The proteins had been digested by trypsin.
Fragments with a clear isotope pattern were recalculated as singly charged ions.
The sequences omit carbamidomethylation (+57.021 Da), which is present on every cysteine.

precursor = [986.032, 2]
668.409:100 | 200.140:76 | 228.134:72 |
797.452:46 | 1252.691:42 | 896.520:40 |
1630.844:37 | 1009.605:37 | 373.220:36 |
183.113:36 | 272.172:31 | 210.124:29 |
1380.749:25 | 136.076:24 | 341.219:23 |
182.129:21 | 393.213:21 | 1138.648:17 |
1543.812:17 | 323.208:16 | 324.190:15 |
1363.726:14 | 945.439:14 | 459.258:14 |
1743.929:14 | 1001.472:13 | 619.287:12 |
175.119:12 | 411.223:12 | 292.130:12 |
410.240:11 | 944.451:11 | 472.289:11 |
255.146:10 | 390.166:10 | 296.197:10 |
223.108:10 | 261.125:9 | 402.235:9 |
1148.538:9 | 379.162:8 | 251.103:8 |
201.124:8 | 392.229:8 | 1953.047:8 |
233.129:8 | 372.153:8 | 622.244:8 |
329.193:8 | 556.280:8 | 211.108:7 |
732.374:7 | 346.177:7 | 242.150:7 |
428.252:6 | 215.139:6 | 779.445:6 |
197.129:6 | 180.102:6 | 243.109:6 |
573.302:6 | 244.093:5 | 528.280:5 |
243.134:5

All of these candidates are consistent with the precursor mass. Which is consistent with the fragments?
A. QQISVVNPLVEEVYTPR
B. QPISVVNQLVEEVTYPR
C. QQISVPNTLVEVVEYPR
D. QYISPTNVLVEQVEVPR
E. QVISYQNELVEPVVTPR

Candidate E: QVISYQNELVEPVVTPR.

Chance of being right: 99%
Assigned peaks: 175.12 = y1, 272.17 = y2, 373.22 = y3, 472.29 = y4, 668.41 = y6, 797.45 = y7, 896.52 = y8, 1009.61 = y9, 1138.65 = y10, 1252.69 = y11, 1380.75 = y12, 1543.81 = y13, 1630.84 = y14, 1743.93 = y15, 228.13 = b2, 341.22 = b3, 428.25 = b4, 255.15 = y2-NH3, 779.45 = y7-H2O, 1363.73 = y12-NH3, 210.12 = b2-H2O, 211.11 = b2-NH3, 323.21 = b3-H2O, 324.19 = b3-NH3, 410.24 = b4-H2O, 411.22 = b4-NH3, 573.30 = b5-H2O, 944.45 = b8-H2O, 945.44 = b8-NH3, 200.14 = a2, 183.11 = int. IS-H2O, 197.13 = int. PV, 201.12 = int. IS, 215.14 = int. EL-CO, 223.11 = int. SY-CO, 243.11 = int. QN, 243.13 = int. EL, 244.09 = int. NE, 251.10 = int. SY, 292.13 = int. YQ, 296.20 = int. PVV, 372.15 = int. QNE, 379.16 = int. SYQ, 136.08 = imm(Y)